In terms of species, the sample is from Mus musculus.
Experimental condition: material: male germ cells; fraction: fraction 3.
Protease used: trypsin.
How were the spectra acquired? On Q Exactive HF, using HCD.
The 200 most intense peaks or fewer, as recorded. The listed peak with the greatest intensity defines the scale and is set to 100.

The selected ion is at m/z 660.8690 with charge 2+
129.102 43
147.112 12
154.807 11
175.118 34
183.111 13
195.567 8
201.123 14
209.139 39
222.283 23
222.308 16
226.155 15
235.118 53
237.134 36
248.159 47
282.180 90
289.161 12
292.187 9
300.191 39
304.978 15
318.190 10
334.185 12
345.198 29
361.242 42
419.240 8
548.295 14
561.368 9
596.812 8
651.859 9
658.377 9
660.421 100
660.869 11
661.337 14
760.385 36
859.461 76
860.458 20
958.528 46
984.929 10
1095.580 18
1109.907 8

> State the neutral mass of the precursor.
The m/z less the proton mass (1.00728), all multiplied by 2, is 1319.723 Da.

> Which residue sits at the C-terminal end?
Arginine, symbol R.

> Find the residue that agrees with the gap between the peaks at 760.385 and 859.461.
The separation is 99.076, consistent with valine (V) at residue mass 99.068.

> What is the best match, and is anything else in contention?
KPHVVTIAGENR 0.99

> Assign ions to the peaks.
| m/z | ion |
|---|---|
| 175.118 | y1 |
| 226.155 | b2 |
| 282.180 | int VVT-18 |
| 289.161 | y2 |
| 300.191 | int VVT |
| 334.185 | int PHV |
| 345.198 | b3-18 |
| 548.295 | y10^2 |
| 651.859 | precursor-18^2 |
| 660.869 | precursor^2 |
| 760.385 | y7 |
| 859.461 | y8 |
| 860.458 | y8+i |
| 958.528 | y9 |
| 1095.580 | y10 |

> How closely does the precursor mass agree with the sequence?
The theoretical m/z is 660.8728, which gives an error of -5.7 ppm.

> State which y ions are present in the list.
y1, y2, y7, y8, y9 and y10.